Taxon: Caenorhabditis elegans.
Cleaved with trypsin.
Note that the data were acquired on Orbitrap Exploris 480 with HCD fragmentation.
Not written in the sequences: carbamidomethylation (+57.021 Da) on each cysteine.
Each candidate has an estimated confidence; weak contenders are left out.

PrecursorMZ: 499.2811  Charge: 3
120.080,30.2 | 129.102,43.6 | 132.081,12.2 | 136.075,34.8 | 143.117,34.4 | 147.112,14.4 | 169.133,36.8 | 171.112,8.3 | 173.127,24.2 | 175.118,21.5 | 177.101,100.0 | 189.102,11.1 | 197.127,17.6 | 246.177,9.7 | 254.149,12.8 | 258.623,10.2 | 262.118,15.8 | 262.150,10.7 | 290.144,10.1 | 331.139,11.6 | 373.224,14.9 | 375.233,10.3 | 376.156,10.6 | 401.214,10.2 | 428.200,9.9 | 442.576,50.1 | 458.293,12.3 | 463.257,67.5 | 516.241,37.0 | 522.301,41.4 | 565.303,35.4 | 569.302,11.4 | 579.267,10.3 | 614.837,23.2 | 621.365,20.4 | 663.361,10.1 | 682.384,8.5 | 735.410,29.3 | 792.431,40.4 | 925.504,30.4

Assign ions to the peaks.
175.118 y1 +R | 290.144 y2 +D | 516.241 y4 +PE | 258.623 y4++ | 925.504 y8 | 463.257 y8++ | 565.303 y10++ +GF | 614.837 y11++ +V | 663.361 y12++ +P | 442.576 y12+++ | 171.112 b2 +AV | 143.117 a2 | 254.149 int. PVG | 401.214 int. PVGF | 569.302 int. PVGFPA | 120.080 F immonium

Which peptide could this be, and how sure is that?
AVPVGFPAIKPEDR
Confidence: very strong